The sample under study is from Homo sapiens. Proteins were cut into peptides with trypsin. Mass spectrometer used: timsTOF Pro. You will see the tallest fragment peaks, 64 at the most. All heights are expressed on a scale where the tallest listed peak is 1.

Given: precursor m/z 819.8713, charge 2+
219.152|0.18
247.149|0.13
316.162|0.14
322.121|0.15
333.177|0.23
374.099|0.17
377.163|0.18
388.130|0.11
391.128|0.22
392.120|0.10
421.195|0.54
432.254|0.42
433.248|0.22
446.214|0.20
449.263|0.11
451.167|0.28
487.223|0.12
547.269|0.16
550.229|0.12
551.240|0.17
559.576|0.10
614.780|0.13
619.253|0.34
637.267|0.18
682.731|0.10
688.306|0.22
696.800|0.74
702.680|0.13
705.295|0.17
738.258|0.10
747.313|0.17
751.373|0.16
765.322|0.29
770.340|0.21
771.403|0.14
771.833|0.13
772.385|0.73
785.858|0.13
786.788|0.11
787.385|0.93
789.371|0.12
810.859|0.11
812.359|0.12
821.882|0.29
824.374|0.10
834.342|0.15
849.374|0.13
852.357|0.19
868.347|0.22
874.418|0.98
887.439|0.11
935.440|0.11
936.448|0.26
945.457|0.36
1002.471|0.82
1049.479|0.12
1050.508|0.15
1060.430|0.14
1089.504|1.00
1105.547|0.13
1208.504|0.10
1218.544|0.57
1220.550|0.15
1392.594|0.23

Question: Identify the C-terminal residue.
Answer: That is lysine (K).

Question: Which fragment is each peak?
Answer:
* 333.177 = y3 +ADK
* 432.254 = y4 +V
* 787.385 = y7 +PEE
* 874.418 = y8 +S
* 945.457 = y9 +A
* 1002.471 = y10 +G
* 1089.504 = y11 +S
* 1218.544 = y12 +E
* 1392.594 = y13 +C[Propionamide]
* 696.800 = y13²⁺
* 770.340 = y14²⁺ +F
* 247.149 = b2 +VF
* 421.195 = b3 +C[Propionamide]
* 550.229 = b4 +E
* 637.267 = b5 +S
* 765.322 = b7 +GA
* 852.357 = b8 +S
* 619.253 = b5-H2O
* 747.313 = b7-H2O
* 834.342 = b8-H2O
* 1060.430 = b10-H2O
* 219.152 = a2
* 810.859 = precursor-H2O²⁺
* 322.121 = internal-FC[Propionamide]
* 391.128 = internal-C[Propionamide]ES
* 451.167 = internal-FC[Propionamide]E

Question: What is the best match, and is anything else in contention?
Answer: VFC[Propionamide]ESGASPEEVADK, confident, 99%